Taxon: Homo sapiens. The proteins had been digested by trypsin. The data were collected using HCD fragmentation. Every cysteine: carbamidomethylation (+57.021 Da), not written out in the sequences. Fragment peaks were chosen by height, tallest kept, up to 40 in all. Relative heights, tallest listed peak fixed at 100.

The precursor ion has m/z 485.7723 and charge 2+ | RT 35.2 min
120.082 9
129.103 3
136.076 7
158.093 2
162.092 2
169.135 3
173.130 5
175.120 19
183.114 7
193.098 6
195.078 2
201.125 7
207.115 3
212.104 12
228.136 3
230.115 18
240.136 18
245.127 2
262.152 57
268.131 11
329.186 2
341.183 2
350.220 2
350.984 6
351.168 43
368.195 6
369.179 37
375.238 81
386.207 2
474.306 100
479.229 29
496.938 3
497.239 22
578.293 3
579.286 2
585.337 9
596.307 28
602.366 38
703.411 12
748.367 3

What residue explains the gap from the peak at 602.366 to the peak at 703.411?
The peaks are 101.045 apart, matching threonine (T) with residue mass 101.048.

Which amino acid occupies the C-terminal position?
Arginine, R.

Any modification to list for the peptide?
Yes. Modification list: cyclisation to pyroglutamate on the N-terminus.

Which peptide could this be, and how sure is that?
(-17.03)-QGVTQVLSR
P(correct): 0.99
Close rivals: none close

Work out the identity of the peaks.
158.093 = y(1)-NH3; 173.130 = internal VT-CO; 175.120 = y(1); 183.114 = internal VT-H2O; 201.125 = internal VT; 212.104 = internal TQ-H2O; 228.136 = internal QV; 230.115 = internal TQ; 240.136 = a(3); 245.127 = y(2)-NH3; 262.152 = y(2); 268.131 = b(3); 329.186 = internal VTQ; 341.183 = a(4); 351.168 = b(4)-H2O; 369.179 = b(4); 375.238 = y(3); 386.207 = internal GVTQ; 474.306 = y(4); 479.229 = b(5)-H2O; 497.239 = b(5); 578.293 = b(6)-H2O; 579.286 = b(6)-NH3; 585.337 = y(5)-NH3; 596.307 = b(6); 602.366 = y(5); 703.411 = y(6)

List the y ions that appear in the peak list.
y1, y2, y3, y4, y5 and y6.